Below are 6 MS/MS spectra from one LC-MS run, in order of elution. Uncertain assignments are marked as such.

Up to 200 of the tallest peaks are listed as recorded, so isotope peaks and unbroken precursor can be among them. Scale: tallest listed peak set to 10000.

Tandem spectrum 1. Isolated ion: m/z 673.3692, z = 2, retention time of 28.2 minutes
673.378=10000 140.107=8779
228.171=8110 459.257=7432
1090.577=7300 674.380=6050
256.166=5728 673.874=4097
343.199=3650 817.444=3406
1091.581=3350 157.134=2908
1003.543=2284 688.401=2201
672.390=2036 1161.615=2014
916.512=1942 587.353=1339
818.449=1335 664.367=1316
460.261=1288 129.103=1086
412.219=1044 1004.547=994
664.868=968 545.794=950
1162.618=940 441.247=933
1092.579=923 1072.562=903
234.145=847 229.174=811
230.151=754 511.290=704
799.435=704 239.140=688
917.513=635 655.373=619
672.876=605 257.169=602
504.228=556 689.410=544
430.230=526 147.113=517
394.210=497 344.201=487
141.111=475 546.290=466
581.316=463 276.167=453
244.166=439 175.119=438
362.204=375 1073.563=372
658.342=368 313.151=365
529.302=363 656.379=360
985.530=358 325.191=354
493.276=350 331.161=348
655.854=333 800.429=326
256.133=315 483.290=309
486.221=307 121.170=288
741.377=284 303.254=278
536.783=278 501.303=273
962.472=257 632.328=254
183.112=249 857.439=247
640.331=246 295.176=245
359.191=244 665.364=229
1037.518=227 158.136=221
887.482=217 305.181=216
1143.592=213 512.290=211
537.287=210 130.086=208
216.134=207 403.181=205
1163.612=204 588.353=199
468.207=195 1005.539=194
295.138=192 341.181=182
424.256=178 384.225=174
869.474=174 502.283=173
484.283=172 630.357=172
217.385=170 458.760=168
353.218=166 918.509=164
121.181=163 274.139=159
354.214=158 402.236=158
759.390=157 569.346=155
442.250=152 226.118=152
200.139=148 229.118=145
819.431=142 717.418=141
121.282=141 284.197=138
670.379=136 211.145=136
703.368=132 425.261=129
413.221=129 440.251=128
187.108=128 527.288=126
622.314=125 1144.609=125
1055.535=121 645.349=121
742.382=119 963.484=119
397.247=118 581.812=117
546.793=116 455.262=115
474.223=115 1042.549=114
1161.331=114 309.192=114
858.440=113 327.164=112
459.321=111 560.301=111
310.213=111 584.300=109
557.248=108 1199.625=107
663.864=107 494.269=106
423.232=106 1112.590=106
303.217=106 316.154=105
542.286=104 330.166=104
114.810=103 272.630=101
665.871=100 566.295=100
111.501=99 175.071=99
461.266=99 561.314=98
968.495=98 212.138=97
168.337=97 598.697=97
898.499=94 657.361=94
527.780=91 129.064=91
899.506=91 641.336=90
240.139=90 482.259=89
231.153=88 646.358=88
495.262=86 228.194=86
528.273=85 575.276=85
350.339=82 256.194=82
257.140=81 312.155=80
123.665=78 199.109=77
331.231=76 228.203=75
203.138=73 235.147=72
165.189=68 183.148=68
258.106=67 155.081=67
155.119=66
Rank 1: K(prop)ASSVETKPGASK (confidence 0.90)
Intensity explained: 63%
Precursor neutral mass: 1344.724 Da
Assignments:
147.113	y1
234.145	y2
305.181	y3
362.204	y4
459.257	y5
587.353	y6
688.401	y7
817.444	y8
916.512	y9
458.760	y9²⁺
1003.543	y10
1090.577	y11
545.794	y11²⁺
1161.615	y12
581.316	y12²⁺
256.166	b2
343.199	b3
430.230	b4
529.302	b5
658.342	b6
759.390	b7
887.482	b8
1112.590	b11
1199.625	b12
129.103	y1-H2O
130.086	y1-NH3
216.134	y2-H2O
441.247	y5-H2O
569.346	y6-H2O
799.435	y8-H2O
898.499	y9-H2O
985.530	y10-H2O
1072.562	y11-H2O
536.783	y11-H2O²⁺
239.140	b2-NH3
325.191	b3-H2O
412.219	b4-H2O
511.290	b5-H2O
640.331	b6-H2O
741.377	b7-H2O
869.474	b8-H2O
157.134	a1
228.171	a2
402.236	a4
501.303	a5
664.367	precursor-H2O²⁺
155.081	internal-PG
175.071	internal-SS
187.108	internal-SV
212.138	internal-TK-H2O
226.118	internal-PGA
229.118	internal-VE
230.151	internal-TK
274.139	internal-SSV
312.155	internal-VET-H2O
313.151	internal-PGAS
316.154	internal-SVE
330.166	internal-VET
341.181	internal-ETK-H2O
354.214	internal-KPGA
359.191	internal-ETK
384.225	internal-TKPG
403.181	internal-SSVE
158.136	a1+i
231.153	internal-TK+i
235.147	y2+i
257.169	b2+i
344.201	b3+i
413.221	b4-H2O+i
442.250	y5-H2O+i
460.261	y5+i
461.266	y5+2i
512.290	b5-H2O+i
537.287	y11-H2O²⁺+i
546.290	y11²⁺+i
546.793	y11²⁺+2i
588.353	y6+i
641.336	b6-H2O+i
664.868	precursor-H2O²⁺+i
665.364	precursor-H2O²⁺+2i
665.871	precursor-H2O²⁺+3i
689.410	y7+i
742.382	b7-H2O+i
818.449	y8+i
899.506	y9-H2O+i
917.513	y9+i
918.509	y9+2i
1004.547	y10+i
1073.563	y11-H2O+i
1091.581	y11+i
1092.579	y11+2i
1162.618	y12+i
1163.612	y12+2i

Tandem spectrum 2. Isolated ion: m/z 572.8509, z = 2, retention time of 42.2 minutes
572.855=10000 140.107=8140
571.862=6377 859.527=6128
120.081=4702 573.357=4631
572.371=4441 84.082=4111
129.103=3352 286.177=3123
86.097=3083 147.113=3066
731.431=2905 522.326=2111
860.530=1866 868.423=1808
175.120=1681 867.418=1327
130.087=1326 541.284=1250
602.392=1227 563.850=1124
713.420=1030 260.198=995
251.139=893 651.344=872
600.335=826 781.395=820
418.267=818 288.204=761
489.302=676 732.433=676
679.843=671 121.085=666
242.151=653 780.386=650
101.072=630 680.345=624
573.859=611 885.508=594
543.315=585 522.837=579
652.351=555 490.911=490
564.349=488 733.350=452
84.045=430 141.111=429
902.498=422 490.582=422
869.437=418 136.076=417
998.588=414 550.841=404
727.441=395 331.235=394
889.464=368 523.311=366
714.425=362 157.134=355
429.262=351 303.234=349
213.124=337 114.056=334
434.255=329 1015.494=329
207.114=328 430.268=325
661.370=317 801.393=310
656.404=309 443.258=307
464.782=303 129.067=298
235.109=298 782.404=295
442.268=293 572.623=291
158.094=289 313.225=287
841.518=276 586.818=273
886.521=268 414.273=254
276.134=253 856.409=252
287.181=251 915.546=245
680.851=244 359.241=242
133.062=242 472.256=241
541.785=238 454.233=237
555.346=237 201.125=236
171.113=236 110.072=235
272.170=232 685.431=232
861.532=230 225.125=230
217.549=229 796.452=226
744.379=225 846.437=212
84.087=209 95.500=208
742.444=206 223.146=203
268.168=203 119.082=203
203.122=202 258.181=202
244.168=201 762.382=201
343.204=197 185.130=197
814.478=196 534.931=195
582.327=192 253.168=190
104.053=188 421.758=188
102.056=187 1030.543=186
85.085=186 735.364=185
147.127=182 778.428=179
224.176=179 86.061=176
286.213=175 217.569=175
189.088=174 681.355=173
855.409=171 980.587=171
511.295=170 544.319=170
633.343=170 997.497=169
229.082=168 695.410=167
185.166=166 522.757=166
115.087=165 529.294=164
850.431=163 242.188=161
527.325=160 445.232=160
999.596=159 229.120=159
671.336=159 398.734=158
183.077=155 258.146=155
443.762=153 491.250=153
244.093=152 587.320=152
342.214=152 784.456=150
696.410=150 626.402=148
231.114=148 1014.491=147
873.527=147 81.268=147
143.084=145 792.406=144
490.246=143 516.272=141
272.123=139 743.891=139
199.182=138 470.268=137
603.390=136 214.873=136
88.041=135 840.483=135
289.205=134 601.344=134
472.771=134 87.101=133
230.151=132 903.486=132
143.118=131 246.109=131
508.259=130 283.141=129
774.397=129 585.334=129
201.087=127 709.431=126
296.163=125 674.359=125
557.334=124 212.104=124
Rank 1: TK(prop)KELASALK (confidence 0.90)
Intensity explained: 48%
Precursor neutral mass: 1143.687 Da
Assignments:
147.113	y1
260.198	y2
331.235	y3
418.267	y4
489.302	y5
602.392	y6
731.431	y7
859.527	y8
522.326	y9²⁺
286.177	b2
414.273	b3
543.315	b4
656.404	b5
727.441	b6
814.478	b7
885.508	b8
443.258	b8²⁺
998.588	b9
129.103	y1-H2O
130.087	y1-NH3
242.188	y2-H2O
313.225	y3-H2O
713.420	y7-H2O
841.518	y8-H2O
421.758	y8-NH3²⁺
268.168	b2-H2O
709.431	b6-H2O
796.452	b7-H2O
398.734	b7-H2O²⁺
434.255	b8-H2O²⁺
980.587	b9-H2O
258.181	a2
563.850	precursor-H2O²⁺
572.855	precursor²⁺
442.268	internal-K(prop)KE
84.045	E-H2O immonium
84.082	K-NH3 immonium
86.097	L/I immonium
102.056	E immonium
85.085	K-NH3 immonium+i
87.101	L/I immonium+i
287.181	b2+i
443.762	b8²⁺+i
544.319	b4+i
564.349	precursor-H2O²⁺+i
573.357	precursor²⁺+i
573.859	precursor²⁺+2i
603.390	y6+i
714.425	y7-H2O+i
732.433	y7+i
860.530	y8+i
861.532	y8+2i
999.596	b9+i

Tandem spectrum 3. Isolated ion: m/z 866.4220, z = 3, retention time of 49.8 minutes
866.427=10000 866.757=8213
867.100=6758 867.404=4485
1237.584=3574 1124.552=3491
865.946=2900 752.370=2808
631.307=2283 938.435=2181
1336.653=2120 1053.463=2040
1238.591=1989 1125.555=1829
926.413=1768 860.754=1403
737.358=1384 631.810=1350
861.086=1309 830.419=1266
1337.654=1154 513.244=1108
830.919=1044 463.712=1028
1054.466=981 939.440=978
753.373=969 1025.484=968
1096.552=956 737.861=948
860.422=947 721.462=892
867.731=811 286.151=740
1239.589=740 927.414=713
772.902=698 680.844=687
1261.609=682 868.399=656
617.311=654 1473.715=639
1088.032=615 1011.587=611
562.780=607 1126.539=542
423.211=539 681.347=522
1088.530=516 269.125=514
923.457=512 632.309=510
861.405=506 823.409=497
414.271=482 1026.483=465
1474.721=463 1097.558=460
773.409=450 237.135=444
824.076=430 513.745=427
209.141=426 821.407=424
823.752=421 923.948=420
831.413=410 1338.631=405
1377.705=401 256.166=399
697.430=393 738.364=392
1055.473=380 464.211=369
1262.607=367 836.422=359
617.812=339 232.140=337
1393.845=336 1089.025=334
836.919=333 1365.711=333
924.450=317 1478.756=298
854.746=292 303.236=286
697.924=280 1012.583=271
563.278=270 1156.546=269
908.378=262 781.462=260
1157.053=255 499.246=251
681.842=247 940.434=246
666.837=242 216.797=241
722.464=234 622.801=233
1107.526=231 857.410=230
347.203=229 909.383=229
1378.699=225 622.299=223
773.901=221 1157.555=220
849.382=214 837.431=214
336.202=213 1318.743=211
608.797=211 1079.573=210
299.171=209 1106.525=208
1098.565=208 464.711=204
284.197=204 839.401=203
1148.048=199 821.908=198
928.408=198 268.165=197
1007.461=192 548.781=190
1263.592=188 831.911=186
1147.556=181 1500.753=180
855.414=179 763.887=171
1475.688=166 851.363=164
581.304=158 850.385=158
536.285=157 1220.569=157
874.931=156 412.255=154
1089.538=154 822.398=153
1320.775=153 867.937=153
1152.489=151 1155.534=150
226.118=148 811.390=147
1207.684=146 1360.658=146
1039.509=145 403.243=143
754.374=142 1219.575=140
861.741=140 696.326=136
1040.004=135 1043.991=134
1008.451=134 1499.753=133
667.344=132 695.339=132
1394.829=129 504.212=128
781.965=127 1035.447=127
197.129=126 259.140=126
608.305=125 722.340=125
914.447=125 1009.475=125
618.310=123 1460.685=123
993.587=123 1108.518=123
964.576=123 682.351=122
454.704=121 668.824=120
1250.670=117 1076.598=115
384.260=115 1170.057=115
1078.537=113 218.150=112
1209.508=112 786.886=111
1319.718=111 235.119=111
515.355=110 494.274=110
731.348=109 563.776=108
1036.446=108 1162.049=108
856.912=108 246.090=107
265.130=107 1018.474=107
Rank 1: ERHPGSFDVVHVK(cam)DANGNSFATR (confidence 0.60) / ERHPGSFDVVHVKD(cam)ANGNSFATR (confidence 0.15)
The doubt is over which residue is modified.
Precursor neutral mass: 2596.244 Da
Assignments (top candidate):
347.203	y3
494.274	y4
581.304	y5
695.339	y6
752.370	y7
1237.584	y11
1336.653	y12
668.824	y12²⁺
1473.715	y13
737.358	y13²⁺
786.886	y14²⁺
836.422	y15²⁺
1039.509	y19²⁺
1088.032	y20²⁺
1156.546	y21²⁺
823.409	y22³⁺
286.151	b2
423.211	b3
811.390	b7
926.413	b8
463.712	b8²⁺
1025.484	b9
513.244	b9²⁺
1124.552	b10
562.780	b10²⁺
1261.609	b11
631.307	b11²⁺
1360.658	b12
680.844	b12²⁺
923.457	b16²⁺
259.140	y2-NH3
849.382	y8-NH3
1035.447	y10-NH3
1219.575	y11-H2O
1220.569	y11-NH3
1147.556	y21-H2O²⁺
269.125	b2-NH3
454.704	b8-H2O²⁺
1007.461	b9-H2O
1008.451	b9-NH3
1106.525	b10-H2O
1107.526	b10-NH3
622.299	b11-H2O²⁺
622.801	b11-NH3²⁺
822.398	b14-NH3²⁺
914.447	b16-H2O²⁺
1043.991	b19-NH3²⁺
1096.552	a10
860.422	precursor-H2O³⁺
866.427	precursor³⁺
209.141	internal-VH-CO
235.119	internal-HP
237.135	internal-VH
336.202	internal-VVH
504.212	internal-PGSFD
464.211	b8²⁺+i
464.711	b8²⁺+2i
513.745	b9²⁺+i
563.278	b10²⁺+i
563.776	b10²⁺+2i
631.810	b11²⁺+i
632.309	b11²⁺+2i
681.347	b12²⁺+i
681.842	b12²⁺+2i
737.861	y13²⁺+i
738.364	y13²⁺+2i
753.373	y7+i
754.374	y7+2i
836.919	y15²⁺+i
850.385	y8-NH3+i
860.754	precursor-H2O³⁺+i
861.086	precursor-H2O³⁺+2i
866.757	precursor³⁺+i
927.414	b8+i
1026.483	b9+i
1036.446	y10-NH3+i
1040.004	y19²⁺+i
1088.530	y20²⁺+i
1089.025	y20²⁺+2i
1097.558	a10+i
1098.565	a10+2i
1125.555	b10+i
1148.048	y21-H2O²⁺+i
1157.053	y21²⁺+i
1157.555	y21²⁺+2i
1238.591	y11+i
1239.589	y11+2i
1262.607	b11+i
1337.654	y12+i
1474.721	y13+i

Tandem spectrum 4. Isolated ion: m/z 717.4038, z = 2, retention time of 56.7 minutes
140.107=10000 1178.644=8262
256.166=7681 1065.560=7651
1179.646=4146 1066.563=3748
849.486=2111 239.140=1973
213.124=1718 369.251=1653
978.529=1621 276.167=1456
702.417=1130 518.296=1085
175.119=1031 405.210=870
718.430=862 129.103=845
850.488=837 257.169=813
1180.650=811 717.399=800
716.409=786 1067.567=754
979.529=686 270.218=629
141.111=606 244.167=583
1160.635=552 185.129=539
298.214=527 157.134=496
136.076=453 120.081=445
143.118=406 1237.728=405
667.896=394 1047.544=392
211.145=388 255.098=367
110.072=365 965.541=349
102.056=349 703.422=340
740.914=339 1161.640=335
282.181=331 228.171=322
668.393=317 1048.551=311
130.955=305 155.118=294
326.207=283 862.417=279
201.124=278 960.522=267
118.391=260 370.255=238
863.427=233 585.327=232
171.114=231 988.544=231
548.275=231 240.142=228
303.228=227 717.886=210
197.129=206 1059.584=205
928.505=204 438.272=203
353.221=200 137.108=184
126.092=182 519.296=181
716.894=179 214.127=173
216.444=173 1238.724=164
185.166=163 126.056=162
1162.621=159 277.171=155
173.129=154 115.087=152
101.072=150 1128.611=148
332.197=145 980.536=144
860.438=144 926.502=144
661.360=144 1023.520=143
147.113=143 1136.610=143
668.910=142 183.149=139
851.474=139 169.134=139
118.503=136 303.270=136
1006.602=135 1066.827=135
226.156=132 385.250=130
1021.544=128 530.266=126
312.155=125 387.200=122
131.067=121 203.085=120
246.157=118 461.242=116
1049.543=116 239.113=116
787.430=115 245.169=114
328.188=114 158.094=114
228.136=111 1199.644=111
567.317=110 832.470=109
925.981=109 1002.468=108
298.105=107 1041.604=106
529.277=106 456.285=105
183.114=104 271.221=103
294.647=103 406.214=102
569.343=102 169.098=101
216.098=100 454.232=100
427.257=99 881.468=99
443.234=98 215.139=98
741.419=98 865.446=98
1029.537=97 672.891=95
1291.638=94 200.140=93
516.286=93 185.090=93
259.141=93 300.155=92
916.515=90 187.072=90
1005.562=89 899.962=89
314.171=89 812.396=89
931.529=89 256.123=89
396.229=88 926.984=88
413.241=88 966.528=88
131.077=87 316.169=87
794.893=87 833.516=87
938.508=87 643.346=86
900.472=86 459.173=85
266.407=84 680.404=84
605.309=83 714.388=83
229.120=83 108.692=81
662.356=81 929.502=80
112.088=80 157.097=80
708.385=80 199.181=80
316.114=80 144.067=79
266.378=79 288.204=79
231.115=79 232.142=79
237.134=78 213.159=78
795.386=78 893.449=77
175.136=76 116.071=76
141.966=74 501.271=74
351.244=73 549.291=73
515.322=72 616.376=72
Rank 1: AK(prop)LSEFK(prop)LETR (confidence 0.90)
Intensity explained: 61%
Precursor neutral mass: 1432.793 Da
Assignments:
175.119	y1
276.167	y2
405.210	y3
518.296	y4
702.417	y5
849.486	y6
978.529	y7
1065.560	y8
1178.644	y9
256.166	b2
369.251	b3
456.285	b4
585.327	b5
916.515	b7
158.094	y1-NH3
259.141	y2-NH3
387.200	y3-H2O
501.271	y4-NH3
960.522	y7-H2O
1047.544	y8-H2O
1160.635	y9-H2O
239.140	b2-NH3
351.244	b3-H2O
438.272	b4-H2O
567.317	b5-H2O
714.388	b6-H2O
228.171	a2
173.129	internal-LS-CO
183.114	internal-LS-H2O
201.124	internal-LS
270.218	internal-K(prop)L-CO
298.214	internal-K(prop)L
332.197	internal-FK(prop)
427.257	internal-K(prop)LE
443.234	internal-EFK(prop)-H2O
461.242	internal-EFK(prop)
548.275	internal-SEFK(prop)
102.056	E immonium
112.088	R-NH3 immonium
120.081	F immonium
240.142	b2-NH3+i
257.169	b2+i
271.221	internal-K(prop)L-CO+i
277.171	y2+i
370.255	b3+i
406.214	y3+i
519.296	y4+i
703.422	y5+i
850.488	y6+i
979.529	y7+i
980.536	y7+2i
1048.551	y8-H2O+i
1066.563	y8+i
1067.567	y8+2i
1161.640	y9-H2O+i
1179.646	y9+i
1180.650	y9+2i

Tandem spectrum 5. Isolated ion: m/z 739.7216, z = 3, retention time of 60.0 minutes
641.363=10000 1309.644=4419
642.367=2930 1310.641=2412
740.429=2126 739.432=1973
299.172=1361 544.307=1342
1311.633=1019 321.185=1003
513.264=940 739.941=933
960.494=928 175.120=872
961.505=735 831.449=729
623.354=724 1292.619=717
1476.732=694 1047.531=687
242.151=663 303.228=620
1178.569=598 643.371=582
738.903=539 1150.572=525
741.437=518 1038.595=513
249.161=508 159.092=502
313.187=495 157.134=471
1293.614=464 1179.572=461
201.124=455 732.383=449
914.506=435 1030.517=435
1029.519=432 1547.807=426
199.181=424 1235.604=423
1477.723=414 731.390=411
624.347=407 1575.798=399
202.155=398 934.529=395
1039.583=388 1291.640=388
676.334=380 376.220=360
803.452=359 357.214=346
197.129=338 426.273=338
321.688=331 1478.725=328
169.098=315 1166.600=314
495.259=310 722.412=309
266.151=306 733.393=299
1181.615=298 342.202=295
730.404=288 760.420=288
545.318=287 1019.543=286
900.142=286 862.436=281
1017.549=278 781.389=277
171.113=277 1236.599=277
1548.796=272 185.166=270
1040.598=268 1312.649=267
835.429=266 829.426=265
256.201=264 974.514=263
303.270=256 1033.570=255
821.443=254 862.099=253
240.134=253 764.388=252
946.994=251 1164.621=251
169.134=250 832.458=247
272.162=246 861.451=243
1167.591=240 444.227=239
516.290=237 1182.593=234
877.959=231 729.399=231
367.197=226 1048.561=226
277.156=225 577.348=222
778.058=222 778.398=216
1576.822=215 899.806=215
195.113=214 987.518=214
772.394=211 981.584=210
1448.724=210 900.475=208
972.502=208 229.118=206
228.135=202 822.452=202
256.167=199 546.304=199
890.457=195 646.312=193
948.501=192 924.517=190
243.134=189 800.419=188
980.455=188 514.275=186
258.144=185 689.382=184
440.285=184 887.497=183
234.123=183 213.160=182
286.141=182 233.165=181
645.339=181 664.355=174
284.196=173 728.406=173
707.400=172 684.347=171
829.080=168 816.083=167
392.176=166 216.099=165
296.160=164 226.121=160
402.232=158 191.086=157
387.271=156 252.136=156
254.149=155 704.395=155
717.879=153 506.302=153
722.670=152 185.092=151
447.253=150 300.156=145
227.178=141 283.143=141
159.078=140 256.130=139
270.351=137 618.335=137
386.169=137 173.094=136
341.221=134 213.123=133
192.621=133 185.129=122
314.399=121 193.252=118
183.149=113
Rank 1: FLREWVESMGGK(prop)VPPATQK picked at isotope +1 (confidence 0.90)
Intensity explained: 45%
Precursor neutral mass: 2216.143 Da (M+1 peak)
Assignments:
376.220	y3
447.253	y4
544.307	y5
641.363	y6
321.185	y6²⁺
981.584	y9
1038.595	y10
546.304	b4
732.383	b5
831.449	b6
960.494	b7
1047.531	b8
1178.569	b9
1292.619	b11
1476.732	b12
1575.798	b13
258.144	y2-NH3
623.354	y6-H2O
684.347	y13-H2O²⁺
1029.519	b8-H2O
233.165	a2
803.452	a6
1150.572	a9
1547.807	a13
169.098	internal-PA
169.134	internal-VP-CO
173.094	internal-AT
195.113	internal-PP
197.129	internal-VP
201.124	internal-VE-CO
229.118	internal-VE
242.151	internal-GK(prop)
256.201	internal-K(prop)V-CO
266.151	internal-PPA
284.196	internal-K(prop)V
299.172	internal-GGK(prop)
341.221	internal-GK(prop)V
367.197	internal-PPAT
495.259	internal-PPATQ
159.092	W immonium
321.688	y6²⁺+i
642.367	y6+i
643.371	y6+2i
733.393	b5+i
832.458	b6+i
961.505	b7+i
1030.517	b8-H2O+i
1179.572	b9+i
1293.614	b11+i
1477.723	b12+i
1478.725	b12+2i

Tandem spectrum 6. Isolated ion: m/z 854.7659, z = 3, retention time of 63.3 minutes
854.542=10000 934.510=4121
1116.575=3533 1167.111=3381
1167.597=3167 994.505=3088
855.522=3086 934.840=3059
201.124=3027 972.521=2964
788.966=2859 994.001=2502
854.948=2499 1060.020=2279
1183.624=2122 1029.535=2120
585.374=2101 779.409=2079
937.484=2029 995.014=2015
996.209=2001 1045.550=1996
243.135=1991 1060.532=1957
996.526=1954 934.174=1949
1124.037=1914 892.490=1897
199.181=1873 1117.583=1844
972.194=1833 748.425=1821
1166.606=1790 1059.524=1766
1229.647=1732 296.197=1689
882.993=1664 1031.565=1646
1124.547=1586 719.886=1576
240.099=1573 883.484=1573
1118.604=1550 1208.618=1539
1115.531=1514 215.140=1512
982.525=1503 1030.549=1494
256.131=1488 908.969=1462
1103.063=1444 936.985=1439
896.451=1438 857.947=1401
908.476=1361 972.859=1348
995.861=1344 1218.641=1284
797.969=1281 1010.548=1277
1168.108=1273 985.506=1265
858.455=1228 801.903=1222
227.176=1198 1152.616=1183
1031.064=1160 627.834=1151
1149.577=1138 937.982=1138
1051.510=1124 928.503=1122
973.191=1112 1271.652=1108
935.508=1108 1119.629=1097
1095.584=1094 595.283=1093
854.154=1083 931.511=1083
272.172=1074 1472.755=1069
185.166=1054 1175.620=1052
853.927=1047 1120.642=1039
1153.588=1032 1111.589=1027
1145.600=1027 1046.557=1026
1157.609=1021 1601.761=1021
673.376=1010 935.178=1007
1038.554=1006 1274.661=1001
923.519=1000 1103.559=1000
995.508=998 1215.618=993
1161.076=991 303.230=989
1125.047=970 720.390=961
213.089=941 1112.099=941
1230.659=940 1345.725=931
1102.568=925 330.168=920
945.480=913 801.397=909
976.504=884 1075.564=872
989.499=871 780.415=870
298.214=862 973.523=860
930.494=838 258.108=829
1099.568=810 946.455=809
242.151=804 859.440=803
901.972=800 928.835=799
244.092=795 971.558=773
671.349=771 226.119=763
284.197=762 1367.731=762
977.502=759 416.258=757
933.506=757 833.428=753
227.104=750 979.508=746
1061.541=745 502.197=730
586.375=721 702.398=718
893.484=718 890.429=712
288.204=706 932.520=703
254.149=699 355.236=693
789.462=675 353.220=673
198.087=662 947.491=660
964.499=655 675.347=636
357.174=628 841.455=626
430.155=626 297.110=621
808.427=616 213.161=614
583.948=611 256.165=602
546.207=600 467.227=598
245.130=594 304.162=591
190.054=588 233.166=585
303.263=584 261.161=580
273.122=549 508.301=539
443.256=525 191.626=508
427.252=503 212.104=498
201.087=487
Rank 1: ISIEMNGTLEDQLSHLK(prop)QYER picked at isotope +2 (confidence 0.90)
Intensity explained: 26%
Precursor neutral mass: 2561.276 Da (M+2 peak)
Assignments:
304.162	y2
467.227	y3
595.283	y4
779.409	y5
892.490	y6
1029.535	y7
1116.575	y8
1229.647	y9
1472.755	y11
1601.761	y12
801.397	y12²⁺
857.947	y13²⁺
908.476	y14²⁺
936.985	y15²⁺
994.001	y16²⁺
1059.524	y17²⁺
1124.037	y18²⁺
201.124	b2
443.256	b4
1099.568	y8-NH3
985.506	y16-NH3²⁺
1115.531	y18-NH3²⁺
296.197	b3-H2O
273.122	internal-NGT
330.168	internal-SIE
780.415	y5+i
801.903	y12²⁺+i
858.455	y13²⁺+i
908.969	y14²⁺+i
937.484	y15²⁺+i
937.982	y15²⁺+2i
994.505	y16²⁺+i
995.014	y16²⁺+2i
995.508	y16²⁺+3i
1060.020	y17²⁺+i
1117.583	y8+i
1124.547	y18²⁺+i
1125.047	y18²⁺+2i
1230.659	y9+i

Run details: Sampled organism(s): Homo sapiens. Recorded for this sample: strain: U2OS; material: cells (histone gel bands from total extract). Proteolysis was carried out with trypsin. For these measurements the instrument was Q Exactive HF and fragmentation was done by HCD.